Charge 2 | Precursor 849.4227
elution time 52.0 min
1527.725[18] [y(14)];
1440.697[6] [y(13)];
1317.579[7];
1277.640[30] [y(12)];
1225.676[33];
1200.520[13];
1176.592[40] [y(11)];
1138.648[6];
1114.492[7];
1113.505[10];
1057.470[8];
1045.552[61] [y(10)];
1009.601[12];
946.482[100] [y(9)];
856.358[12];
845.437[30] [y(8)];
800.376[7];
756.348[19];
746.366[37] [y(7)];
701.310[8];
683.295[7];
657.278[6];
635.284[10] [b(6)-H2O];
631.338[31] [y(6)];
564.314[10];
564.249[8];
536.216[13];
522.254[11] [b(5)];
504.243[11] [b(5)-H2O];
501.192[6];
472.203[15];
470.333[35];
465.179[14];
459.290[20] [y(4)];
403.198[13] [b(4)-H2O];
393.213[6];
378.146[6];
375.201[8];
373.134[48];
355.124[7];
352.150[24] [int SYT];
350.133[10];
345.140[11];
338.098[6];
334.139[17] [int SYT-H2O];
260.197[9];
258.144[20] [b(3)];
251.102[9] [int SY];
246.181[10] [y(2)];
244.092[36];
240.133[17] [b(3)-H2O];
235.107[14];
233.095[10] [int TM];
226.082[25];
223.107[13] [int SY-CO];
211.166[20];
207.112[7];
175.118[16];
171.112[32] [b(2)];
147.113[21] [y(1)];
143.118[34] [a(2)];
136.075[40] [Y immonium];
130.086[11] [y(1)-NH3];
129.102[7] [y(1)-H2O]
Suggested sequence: AVSYTMVTVDGDNVVK [0.99]
Modifications: none | Chemical formula: C73H120N18O26S | Precursor mass error: -2.0 ppm | Matched intensity: 58% | Backbone bonds with an ion: 12 of 15 | Source protein: Uncharacterized protein LOC116298900 (LOC116298900, A0A6P8I7V3) | Stretches of unproven order: A1-V2, G11-D12, N13-V14

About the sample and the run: The sample derives from Actinia fragacea. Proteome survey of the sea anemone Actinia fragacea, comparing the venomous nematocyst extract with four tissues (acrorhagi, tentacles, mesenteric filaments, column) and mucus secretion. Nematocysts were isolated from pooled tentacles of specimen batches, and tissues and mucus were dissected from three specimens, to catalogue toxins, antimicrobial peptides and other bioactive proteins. Conditions of this sample: material: nematocysts; extract: SDT buffer protein extract, trypsin digest. Protease for the digest: trypsin. MS/MS acquired on Q Exactive HF.